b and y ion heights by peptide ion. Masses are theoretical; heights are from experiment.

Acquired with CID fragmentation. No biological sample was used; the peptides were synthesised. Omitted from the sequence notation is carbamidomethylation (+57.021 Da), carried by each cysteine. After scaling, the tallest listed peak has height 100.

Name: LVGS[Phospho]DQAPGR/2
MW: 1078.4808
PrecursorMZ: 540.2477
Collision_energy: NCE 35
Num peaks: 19
175.119 11 y(1)
213.160 27 b(2)
232.140 5 y(2)
264.648 1 y(5)^2
270.181 3 b(3)
329.193 100 y(3)
400.230 41 y(4)
434.171 12 y(8)^2
483.706 42 y(9)^2
528.289 25 y(5)
552.207 6 b(5)
643.316 9 y(6)
680.265 12 b(6)
751.302 20 b(7)
810.314 4 y(7)
848.355 3 b(8)
867.336 62 y(8)
905.376 6 b(9)
966.404 7 y(9)

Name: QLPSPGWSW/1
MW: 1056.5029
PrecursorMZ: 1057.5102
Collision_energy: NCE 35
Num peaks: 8
339.203 3 b(3)
478.208 2 y(3)
580.309 1 b(6)
632.283 86 y(5)
719.315 3 y(6)
766.388 13 b(7)
816.367 100 y(7)
853.420 15 b(8)

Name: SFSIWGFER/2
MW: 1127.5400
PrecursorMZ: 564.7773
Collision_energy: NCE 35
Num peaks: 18
175.119 3 y(1)
235.108 21 b(2)
304.162 21 y(2)
322.140 12 b(3)
347.669 3 y(5)^2
404.211 1 y(6)^2
435.224 12 b(4)
447.727 4 y(7)^2
451.230 13 y(3)
508.251 62 y(4)
521.261 5 y(8)^2
621.303 15 b(5)
678.325 5 b(6)
694.331 100 y(5)
807.415 17 y(6)
825.393 3 b(7)
894.447 70 y(7)
954.436 3 b(8)

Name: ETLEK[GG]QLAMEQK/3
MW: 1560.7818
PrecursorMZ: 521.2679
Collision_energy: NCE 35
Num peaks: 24
231.098 1 b(2)
268.131 3 y(4)^2
275.171 4 y(2)
303.649 8 y(5)^2
358.185 2 b(5)^2
360.191 10 y(6)^2
404.214 12 y(3)
422.214 3 b(6)^2
424.221 7 y(7)^2
473.224 4 b(4)
478.756 8 b(7)^2
535.254 56 y(4)
545.290 19 y(8)^2
579.795 2 b(9)^2
606.292 100 y(5)
609.811 13 y(9)^2
644.316 3 b(10)^2
666.353 16 y(10)^2
708.345 5 b(11)^2
715.362 4 b(5)
716.877 2 y(11)^2
719.376 26 y(6)
843.421 1 b(6)
847.434 2 y(7)